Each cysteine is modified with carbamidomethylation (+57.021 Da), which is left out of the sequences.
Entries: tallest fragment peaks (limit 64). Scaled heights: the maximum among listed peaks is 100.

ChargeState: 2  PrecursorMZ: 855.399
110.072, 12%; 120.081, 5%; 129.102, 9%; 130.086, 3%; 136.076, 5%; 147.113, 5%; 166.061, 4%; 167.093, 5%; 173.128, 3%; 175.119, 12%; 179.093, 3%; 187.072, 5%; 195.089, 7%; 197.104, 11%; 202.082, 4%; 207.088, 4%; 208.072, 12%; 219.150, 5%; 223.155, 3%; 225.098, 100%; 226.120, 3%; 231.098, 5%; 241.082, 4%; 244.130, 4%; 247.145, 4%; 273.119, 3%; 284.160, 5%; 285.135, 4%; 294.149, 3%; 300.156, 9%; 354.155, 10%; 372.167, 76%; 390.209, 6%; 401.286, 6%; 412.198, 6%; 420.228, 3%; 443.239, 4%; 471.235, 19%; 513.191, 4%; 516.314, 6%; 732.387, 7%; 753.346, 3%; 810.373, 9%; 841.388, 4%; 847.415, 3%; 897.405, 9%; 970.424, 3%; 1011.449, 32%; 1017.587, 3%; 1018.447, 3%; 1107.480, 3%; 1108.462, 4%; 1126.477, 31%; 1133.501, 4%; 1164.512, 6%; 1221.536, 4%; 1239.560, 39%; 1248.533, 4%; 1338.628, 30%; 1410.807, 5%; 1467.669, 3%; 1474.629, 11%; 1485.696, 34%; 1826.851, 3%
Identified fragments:
- 175.12: y1
- 390.21: y3
- 753.35: y6
- 810.37: y7
- 897.41: y8
- 1011.45: y9
- 1126.48: y10
- 1239.56: y11
- 1338.63: y12
- 1485.70: y13
- 225.10: b2
- 372.17: b3
- 471.24: b4
- 1108.46: y10-H2O
- 207.09: b2-H2O
- 354.16: b3-H2O
- 197.10: a2
- 443.24: a4
- 202.08: int(NS)
- 219.15: int(FV-CO)
- 247.15: int(FV)
- 285.14: int(HF)
- 110.07: H immonium
- 120.08: F immonium
Likeliest peptide: SHFVIDNSGSFENTR
Estimated confidence: 99%
Modified residues: none; Chemical formula: C73H108N22O26; Theoretical neutral mass: 1708.7805 Da; Cleavages seen: 10 of 14; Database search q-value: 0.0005; Precursor neutral mass: 1708.783 Da; Stretches of unproven order: S1-H2, S10-E12, N13-T14

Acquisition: Organisms in this study: Spodoptera frugiperda and Trichoplusia ni. The proteins had been digested by trypsin. The peak lists were processed by MaxQuant, which moves fragments of known charge to their 1+ m/z.